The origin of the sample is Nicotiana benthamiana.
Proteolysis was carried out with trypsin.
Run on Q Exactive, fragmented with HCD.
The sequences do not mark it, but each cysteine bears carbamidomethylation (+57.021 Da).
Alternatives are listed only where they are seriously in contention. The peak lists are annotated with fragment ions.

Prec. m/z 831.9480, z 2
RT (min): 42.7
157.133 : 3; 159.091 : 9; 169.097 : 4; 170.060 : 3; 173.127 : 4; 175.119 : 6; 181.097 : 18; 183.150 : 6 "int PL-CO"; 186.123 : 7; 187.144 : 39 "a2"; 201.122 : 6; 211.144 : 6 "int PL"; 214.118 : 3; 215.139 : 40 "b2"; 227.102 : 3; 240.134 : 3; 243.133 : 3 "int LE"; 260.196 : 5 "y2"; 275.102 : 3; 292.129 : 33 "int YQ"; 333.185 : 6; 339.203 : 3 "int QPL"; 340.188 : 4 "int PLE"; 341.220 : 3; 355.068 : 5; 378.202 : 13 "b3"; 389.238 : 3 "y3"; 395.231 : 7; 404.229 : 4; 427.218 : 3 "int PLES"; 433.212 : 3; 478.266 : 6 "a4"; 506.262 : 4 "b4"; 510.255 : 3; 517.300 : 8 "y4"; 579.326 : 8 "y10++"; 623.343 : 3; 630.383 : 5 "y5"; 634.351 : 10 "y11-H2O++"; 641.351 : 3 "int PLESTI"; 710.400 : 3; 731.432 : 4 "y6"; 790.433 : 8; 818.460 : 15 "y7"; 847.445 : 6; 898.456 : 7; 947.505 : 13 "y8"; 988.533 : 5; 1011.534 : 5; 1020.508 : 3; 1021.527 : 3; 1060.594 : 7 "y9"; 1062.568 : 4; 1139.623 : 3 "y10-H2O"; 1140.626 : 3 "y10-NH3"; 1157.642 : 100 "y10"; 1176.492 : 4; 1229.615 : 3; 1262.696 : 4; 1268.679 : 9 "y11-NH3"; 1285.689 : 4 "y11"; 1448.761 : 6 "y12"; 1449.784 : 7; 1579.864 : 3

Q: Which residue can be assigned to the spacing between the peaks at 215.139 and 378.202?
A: The step is 163.063; tyrosine (Y) has residue mass 163.063 and matches it.

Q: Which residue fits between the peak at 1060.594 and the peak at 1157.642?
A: The difference is 97.048, which corresponds to proline (P), residue mass 97.053.

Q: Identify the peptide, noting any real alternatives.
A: TLYQPLESTIQELK - 99%

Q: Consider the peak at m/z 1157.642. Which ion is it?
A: At m/z 1157.642 the ion is y10, which denotes the last 10 residues (PLESTIQELK), charge 1+.